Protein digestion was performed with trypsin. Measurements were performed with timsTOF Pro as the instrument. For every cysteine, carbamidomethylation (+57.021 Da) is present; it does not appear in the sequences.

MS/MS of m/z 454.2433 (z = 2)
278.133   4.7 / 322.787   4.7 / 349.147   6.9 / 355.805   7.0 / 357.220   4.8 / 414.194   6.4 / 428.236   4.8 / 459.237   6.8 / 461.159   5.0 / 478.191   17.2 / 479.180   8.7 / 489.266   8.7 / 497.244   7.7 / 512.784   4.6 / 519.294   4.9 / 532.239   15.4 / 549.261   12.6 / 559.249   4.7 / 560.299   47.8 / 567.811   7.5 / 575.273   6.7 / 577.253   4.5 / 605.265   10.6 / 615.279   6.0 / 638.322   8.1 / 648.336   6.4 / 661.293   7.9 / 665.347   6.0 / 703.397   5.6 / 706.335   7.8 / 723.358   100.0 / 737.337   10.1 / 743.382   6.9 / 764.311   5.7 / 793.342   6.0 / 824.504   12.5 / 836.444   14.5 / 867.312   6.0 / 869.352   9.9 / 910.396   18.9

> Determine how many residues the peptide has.
Length: 8 residues.

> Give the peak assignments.
y4 489.266; y5 +A 560.299; y6 +Y 723.358; y7 +L 836.444; y3-H2O 357.220; y6-NH3 706.335; b7-H2O 743.382; YANE internal 478.191

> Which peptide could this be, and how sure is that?
ALYANEVK
Confidence: 95%
Next best: n/a

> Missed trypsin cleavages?
The peptide contains none.

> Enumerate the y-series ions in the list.
y4, y5, y6 and y7.